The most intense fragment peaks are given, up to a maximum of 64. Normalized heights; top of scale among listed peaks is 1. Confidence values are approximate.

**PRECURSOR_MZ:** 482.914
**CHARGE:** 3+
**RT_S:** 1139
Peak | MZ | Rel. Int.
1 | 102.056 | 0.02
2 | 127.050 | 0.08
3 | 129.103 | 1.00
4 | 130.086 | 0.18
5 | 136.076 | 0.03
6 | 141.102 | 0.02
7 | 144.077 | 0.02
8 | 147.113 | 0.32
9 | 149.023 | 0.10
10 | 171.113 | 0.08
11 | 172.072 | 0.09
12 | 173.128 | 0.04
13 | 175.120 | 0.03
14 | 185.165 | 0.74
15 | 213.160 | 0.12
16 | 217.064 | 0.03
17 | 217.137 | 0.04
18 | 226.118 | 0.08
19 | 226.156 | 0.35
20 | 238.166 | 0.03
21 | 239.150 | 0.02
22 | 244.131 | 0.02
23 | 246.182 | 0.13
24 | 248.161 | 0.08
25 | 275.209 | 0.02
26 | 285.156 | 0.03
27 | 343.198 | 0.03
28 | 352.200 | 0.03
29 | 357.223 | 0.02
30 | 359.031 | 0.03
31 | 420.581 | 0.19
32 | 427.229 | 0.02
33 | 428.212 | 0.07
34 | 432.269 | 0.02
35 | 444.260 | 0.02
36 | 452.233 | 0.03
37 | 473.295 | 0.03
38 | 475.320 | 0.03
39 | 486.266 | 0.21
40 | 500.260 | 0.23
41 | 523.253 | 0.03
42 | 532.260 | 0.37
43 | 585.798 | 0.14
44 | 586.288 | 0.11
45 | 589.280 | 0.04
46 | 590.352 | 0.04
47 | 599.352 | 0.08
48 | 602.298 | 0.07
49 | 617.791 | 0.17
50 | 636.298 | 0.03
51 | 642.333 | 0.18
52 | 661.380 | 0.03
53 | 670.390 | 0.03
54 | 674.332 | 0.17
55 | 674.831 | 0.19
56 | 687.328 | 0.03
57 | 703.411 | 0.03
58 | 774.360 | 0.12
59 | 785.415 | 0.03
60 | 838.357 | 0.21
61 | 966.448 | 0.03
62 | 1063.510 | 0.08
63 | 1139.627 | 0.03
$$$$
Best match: VLGNPKSDEM[Oxidation]NVK
Assignment confidence: almost certain
Monoisotopic mass: 1445.7184 Da
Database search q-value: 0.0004
From protein: Myosin light polypeptide 6 (Myl6, Q60605)
Protein positions: 51-63
Measured neutral mass: 1445.720 Da
Residues whose order the peaks leave open: P5-K6, S7-D8, E9-N11
Ions assigned:
102.06 imm. E
129.10 y1-H2O
130.09 y1-NH3
147.11 y1
185.17 a2
213.16 b2
246.18 y2
285.16 internal LGN
343.20 y3-NH3
427.23 internal NPKS
428.21 internal PKSD
500.26 y9-CH4SO²⁺
523.25 y9-H2O²⁺
532.26 y9²⁺
589.28 y10²⁺
617.79 y11²⁺
636.30 y5
642.33 y12-CH4SO²⁺
674.33 y12²⁺
674.83 y12²⁺ isotope
687.33 y6-CH4SO
774.36 y7-CH4SO
838.36 y7
1063.51 y9

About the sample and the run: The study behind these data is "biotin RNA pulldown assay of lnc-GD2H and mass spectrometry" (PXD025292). Sample species: Mus musculus. Biotinylated lnc-GD2H RNA pulldown from C2C12 protein extract with streptavidin magnetic beads; SDS-PAGE, Coomassie-stained differential band excised, in-gel digestion; LC-MS/MS on Q Exactive; UniProt search. Experimental condition: strain: C2C12; material: myoblast cell protein extract; treatment: biotinylated lnc-GD2H RNA pulldown; extract: streptavidin RNA pulldown, excised gel band. The sample was digested using trypsin. The instrument used was Q Exactive.